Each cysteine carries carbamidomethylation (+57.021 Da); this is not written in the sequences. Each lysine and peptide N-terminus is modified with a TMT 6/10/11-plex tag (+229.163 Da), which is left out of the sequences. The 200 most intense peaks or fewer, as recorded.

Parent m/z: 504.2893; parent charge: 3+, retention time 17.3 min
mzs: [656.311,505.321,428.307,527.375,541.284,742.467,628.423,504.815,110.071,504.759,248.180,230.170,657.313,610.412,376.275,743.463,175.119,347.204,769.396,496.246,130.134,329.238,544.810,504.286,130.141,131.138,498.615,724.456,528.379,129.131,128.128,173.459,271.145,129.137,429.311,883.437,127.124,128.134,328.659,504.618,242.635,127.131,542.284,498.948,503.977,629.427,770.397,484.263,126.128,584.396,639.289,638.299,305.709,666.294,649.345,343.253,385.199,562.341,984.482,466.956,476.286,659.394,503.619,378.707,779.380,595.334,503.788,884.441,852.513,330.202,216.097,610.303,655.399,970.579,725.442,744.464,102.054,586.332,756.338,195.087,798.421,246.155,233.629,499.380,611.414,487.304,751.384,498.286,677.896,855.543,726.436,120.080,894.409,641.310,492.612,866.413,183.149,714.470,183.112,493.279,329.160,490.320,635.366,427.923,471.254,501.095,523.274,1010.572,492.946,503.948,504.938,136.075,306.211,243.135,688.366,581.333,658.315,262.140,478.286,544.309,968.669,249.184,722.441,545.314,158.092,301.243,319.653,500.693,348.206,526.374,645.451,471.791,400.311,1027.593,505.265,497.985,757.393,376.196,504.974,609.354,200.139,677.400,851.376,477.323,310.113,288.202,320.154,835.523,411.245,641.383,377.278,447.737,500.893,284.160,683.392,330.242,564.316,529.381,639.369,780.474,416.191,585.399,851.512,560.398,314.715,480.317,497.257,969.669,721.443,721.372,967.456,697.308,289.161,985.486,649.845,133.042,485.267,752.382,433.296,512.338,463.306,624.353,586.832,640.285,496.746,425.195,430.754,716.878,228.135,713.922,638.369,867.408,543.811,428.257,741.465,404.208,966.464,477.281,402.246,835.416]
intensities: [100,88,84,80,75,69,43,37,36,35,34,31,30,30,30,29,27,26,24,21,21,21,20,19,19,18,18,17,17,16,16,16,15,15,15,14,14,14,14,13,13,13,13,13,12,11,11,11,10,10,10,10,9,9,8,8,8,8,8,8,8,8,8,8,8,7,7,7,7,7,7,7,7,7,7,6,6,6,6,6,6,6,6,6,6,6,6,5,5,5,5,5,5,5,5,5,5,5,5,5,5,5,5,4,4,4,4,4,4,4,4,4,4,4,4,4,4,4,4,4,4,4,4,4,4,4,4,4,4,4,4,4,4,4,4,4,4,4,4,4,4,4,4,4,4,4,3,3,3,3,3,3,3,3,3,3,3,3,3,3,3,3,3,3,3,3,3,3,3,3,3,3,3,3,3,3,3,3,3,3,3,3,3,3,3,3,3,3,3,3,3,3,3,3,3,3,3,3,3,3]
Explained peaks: 656.311 (y6), 428.307 (b2), 527.375 (b3), 541.284 (y5), 742.467 (b5), 628.423 (b4), 110.071 (imm. H), 230.170 (intact tag), 657.313 (y6 13C), 610.412 (b4-H2O), 175.119 (y1), 347.204 (y3), 769.396 (y7), 130.134 (reporter), 329.238 (b1), 504.286 (precursor+++), 130.141 (reporter), 131.138 (reporter), 498.615 (precursor-NH3+++), 724.456 (b5-H2O), 528.379 (b3 13C), 129.131 (reporter), 128.128 (reporter), 271.145 (y5++), 129.137 (reporter), 429.311 (b2 13C), 883.437 (y8), 127.124 (reporter), 128.134 (reporter), 328.659 (y6++), 504.618 (precursor+++ 13C), 242.635 (y4++), 127.131 (reporter), 542.284 (y5 13C), 498.948 (precursor-NH3+++ 13C), 629.427 (b4 13C), 770.397 (y7 13C), 484.263 (y4), 126.128 (reporter), 639.289 (y6-NH3), 638.299 (y6-H2O), 385.199 (y7++), 984.482 (y9), 884.441 (y8 13C), 216.097 (TN internal), 970.579 (b7), 725.442 (b5-NH3), 195.087 (GH internal), 246.155 (y2), 233.629 (y4-H2O++), 499.380 (a3), 611.414 (b4-H2O 13C), 751.384 (y7-H2O), 498.286 (precursor-H2O+++), 855.543 (b6), 866.413 (y8-NH3), 714.470 (a5), 329.160 (y6++ 13C), 523.274 (y5-H2O), 1010.572 (b8-NH3), 243.135 (y4++ 13C), 658.315 (y6 13C2), 262.140 (y5-H2O++), 158.092 (y1-NH3), 301.243 (a1), 319.653 (y6-H2O++), 348.206 (y3 13C), 400.311 (a2), 1027.593 (b8), 376.196 (y7-H2O++), 200.139 (NL-CO internal), 310.113 (N[Deamidated]GH internal), 330.242 (b1 13C), 529.381 (b3 13C2), 967.456 (y9-NH3), 985.486 (y9 13C), 485.267 (y4 13C), 752.382 (y7-H2O 13C), 624.353 (b10-H2O++), 228.135 (NL internal), 867.408 (y8-NH3 13C)
Shortlist:
#1 VVVTNLN[Deamidated]GHTAR (99%)
Modifications: deamidation on N7; Chemical formula: C62[13C]4H112N19[15N]O20; Calculated mass: 1509.8466 Da; Mass error: -0.4 ppm; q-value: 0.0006; Source protein: Elongator complex protein 2 (ELP2, Q6IA86); Species: Homo sapiens; Measured neutral mass: 1509.846 Da

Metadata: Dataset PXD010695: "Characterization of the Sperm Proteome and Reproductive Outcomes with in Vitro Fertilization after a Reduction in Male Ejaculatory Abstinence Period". This sample is of Homo sapiens origin. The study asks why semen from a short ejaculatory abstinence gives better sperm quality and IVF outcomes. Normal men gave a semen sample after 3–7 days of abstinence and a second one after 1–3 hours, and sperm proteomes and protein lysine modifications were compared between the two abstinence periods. Sample details: material: sperm from semen; clinical group: normal. For digestion, trypsin was used. Which instrument and fragmentation? Orbitrap Fusion and HCD.